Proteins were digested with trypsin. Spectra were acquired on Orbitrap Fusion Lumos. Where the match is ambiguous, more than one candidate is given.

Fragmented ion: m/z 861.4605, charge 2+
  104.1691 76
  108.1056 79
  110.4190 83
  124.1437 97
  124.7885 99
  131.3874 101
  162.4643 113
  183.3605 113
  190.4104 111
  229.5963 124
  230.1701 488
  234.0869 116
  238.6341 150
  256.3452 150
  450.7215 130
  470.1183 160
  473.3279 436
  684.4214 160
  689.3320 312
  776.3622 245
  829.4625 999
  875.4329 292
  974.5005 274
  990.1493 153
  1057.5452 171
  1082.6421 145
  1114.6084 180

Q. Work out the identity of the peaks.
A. 829.4625 (precursor-CH4SO(2+)) | 230.1701 (intact tag) | 473.3279 (y2) | 689.3320 (b4) | 875.4329 (b6) | 974.5005 (b7) | 776.3622 (b5) | 684.4214 (y4-CH4SO)

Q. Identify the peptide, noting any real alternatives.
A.
* [TMT6plex]-ENTDSVVM[Oxidation]QPK[TMT6plex]: 99%

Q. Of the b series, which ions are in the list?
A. b4, b5, b6 and b7.

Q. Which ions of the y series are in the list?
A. y2.

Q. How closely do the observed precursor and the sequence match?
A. The computed m/z is 861.4608; the error is therefore -0.4 ppm.

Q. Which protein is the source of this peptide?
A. CCAAT/enhancer-binding protein zeta (CEBPZ, A0A8C0Z613), residues 771 to 781.